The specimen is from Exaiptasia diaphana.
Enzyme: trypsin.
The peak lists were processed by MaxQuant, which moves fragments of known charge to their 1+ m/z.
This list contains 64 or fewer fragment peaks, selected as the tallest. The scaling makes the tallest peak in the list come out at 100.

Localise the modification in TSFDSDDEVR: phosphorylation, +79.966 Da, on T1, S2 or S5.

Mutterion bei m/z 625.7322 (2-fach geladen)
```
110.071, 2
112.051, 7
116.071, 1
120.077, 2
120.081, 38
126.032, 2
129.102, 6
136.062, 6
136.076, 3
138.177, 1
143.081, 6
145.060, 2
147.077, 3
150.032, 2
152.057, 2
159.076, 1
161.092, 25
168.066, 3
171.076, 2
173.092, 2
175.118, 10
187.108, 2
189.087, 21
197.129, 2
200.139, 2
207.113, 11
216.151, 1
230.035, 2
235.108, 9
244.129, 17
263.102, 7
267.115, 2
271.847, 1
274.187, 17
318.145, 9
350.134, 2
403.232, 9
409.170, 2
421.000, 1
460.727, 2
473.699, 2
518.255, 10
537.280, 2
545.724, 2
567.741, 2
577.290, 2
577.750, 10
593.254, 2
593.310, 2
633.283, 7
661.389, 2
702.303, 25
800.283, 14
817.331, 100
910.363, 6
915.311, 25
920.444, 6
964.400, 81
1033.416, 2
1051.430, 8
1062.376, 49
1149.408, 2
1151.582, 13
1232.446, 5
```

Fits S5, not S2: b2 at 189.087, y7 at 915.311 and y8 at 1062.376. There is a fit between b2 at 189.087, y7 at 915.311 and y8 at 1062.376 and S5, and none between b2 at 189.087, y7 at 915.311 and y8 at 1062.376 and T1. TSFDS(ph)DDEVR, with S5 as the site.

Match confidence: very strong
What each peak is: 817.331 [y7-H3PO4], 964.400 [y8-H3PO4], 1062.376 [y8], 120.081 [immonium F], 161.092 [a2], 702.303 [y6-H3PO4], 915.311 [y7], 189.087 [b2], 274.187 [y2], 800.283 [y6], 207.113 [SF-CO internal], 175.118 [y1], 518.255 [y4], 403.232 [y3], 318.145 [b3-H2O], 235.108 [SF internal], 1051.430 [y9-H3PO4], 633.283 [y5], 263.102 [FD internal], 409.170 [y7-H3PO4++], 1149.408 [y9], 171.076 [b2-H2O], 350.134 [SFD internal]